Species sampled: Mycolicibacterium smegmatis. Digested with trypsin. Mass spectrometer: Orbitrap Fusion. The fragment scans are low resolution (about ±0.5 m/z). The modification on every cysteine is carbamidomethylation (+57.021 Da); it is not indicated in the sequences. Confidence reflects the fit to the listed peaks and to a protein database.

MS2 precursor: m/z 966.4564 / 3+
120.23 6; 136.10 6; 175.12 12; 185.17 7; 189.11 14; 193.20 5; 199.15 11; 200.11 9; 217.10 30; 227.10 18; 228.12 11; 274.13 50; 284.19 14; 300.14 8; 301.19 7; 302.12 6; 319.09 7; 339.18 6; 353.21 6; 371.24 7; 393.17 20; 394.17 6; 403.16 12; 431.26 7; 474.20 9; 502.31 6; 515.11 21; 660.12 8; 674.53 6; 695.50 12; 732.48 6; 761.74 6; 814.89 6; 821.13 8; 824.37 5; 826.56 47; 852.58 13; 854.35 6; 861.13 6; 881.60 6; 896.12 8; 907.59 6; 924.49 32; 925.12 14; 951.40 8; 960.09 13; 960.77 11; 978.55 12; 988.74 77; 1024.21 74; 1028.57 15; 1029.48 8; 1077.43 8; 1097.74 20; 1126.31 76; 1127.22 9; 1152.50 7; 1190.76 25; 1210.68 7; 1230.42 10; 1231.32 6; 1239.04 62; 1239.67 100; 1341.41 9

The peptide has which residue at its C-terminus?
Residue: arginine (R).

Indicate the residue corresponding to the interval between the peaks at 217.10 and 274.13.
The interval measures 57.03 and matches glycine (G), residue mass 57.02.

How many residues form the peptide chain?
Length: 29 residues.

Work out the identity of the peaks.
- y1+, 175.12
- y9+, 1028.57
- y16++, 852.58
- y17++, 896.12
- y18++, 924.49
- y19++, 960.09
- y20++, 988.74
- y21++, 1024.21
- y22++, 1097.74
- y23++, 1126.31
- y24++, 1190.76
- y25++, 1239.04
- y25+++, 826.56
- y27++, 1341.41
- b2+, 217.10
- b3+, 274.13
- y15-H2O++, 814.89
- b2-H2O+, 199.15
- b4-H2O+, 403.16
- a2+, 189.11
- a4+, 393.17
- prec-H2O+++, 960.77
- imm F, 120.23
- y9+ M+1, 1029.48

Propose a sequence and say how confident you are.
SEGFPEGFAGAGSGSLSSEDAAELEALRR - high

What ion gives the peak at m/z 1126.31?
The ion at m/z 1126.31 is y23++, corresponding to the last 23 residues (GFAGAGSGSLSSEDAAELEALRR), charge 2+.

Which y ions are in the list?
y1, y9, y16, y17, y18, y19, y20, y21, y22, y23, y24, y25 and y27.

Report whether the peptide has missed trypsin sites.
1 missed: after R28.

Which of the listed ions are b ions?
b2 and b3.